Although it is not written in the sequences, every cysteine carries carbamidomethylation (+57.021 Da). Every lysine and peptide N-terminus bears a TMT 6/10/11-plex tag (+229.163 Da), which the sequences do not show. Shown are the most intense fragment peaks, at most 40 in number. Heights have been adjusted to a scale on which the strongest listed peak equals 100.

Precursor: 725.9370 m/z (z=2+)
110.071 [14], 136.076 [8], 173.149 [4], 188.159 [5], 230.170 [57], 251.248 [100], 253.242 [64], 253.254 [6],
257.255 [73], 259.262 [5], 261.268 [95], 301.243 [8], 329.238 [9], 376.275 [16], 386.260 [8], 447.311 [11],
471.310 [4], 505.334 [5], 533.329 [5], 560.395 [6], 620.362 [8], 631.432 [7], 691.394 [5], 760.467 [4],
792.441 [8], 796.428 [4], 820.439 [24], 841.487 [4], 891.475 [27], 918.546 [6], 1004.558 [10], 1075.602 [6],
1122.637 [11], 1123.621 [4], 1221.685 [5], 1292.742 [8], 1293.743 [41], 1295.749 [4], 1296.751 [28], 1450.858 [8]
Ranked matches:
1. VGFSAEAIAK, firm
PTMs: only the fixed ones | Elemental formula: C61[13C]8H113N13[15N]2O18 | Monoisotopic mass: 1449.8597 Da | Explained intensity: 35% | Backbone bonds with an ion: 9 of 9 | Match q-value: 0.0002
Annotated peaks: 230.170 = intact tag, 301.243 = a1, 329.238 = b1, 376.275 = y1, 386.260 = b2, 447.311 = y2, 505.334 = a3, 533.329 = b3, 560.395 = y3, 620.362 = b4, 631.432 = y4, 691.394 = b5, 760.467 = y5, 792.441 = a6, 820.439 = b6, 891.475 = b7, 918.546 = y7, 1004.558 = b8, 1075.602 = b9, 1122.637 = y9, 1450.858 = precursor

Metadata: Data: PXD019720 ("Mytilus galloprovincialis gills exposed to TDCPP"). The sample under study is from Mytilus galloprovincialis. The protease here was trypsin. Recorded on LTQ Orbitrap Elite.